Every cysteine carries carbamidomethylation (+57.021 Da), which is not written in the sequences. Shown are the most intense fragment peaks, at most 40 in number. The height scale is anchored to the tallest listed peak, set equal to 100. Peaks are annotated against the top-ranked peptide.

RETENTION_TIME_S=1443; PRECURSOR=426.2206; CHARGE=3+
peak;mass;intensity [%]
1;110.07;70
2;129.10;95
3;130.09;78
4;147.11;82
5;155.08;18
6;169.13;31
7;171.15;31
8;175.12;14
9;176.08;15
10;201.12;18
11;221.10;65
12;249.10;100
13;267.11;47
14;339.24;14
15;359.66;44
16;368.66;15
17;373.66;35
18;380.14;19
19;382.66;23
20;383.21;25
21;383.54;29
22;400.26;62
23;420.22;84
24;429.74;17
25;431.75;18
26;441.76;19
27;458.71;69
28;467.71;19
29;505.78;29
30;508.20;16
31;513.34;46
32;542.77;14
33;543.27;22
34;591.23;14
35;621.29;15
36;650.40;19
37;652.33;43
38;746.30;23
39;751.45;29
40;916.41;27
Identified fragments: 249.10: b2-H2O, 129.10: y1-H2O, 420.22: prec-H2O+++, 147.11: y1, 130.09: y1-NH3, 110.07: imm H, 458.71: b8-H2O++, 400.26: y4, 267.11: b2, 513.34: y5, 373.66: b6-H2O++, 383.54: y10+++ iso1, 505.78: y9++, 751.45: y7, 916.41: b8-H2O, 383.21: y10+++, 382.66: b6++, 746.30: b6-H2O, 467.71: b8++, 380.14: b3-H2O, 650.40: y6, 155.08: int GP, 431.75: y8-NH3++, 508.20: b4-H2O
Candidates, best first:
1. EHMQTHLGPVK	99%
Elemental formula: C55H89N17O16S | Monoisotopic mass: 1275.6394 Da | Mass error: +0.5 ppm | Share of listed intensity explained: 73% | Backbone bonds with an ion: 8 of 10 | Residues whose order the peaks leave open: M3-Q4, P9-V10

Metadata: Species: Homo sapiens. Proteolysis: trypsin. Note that fragmentation was by HCD.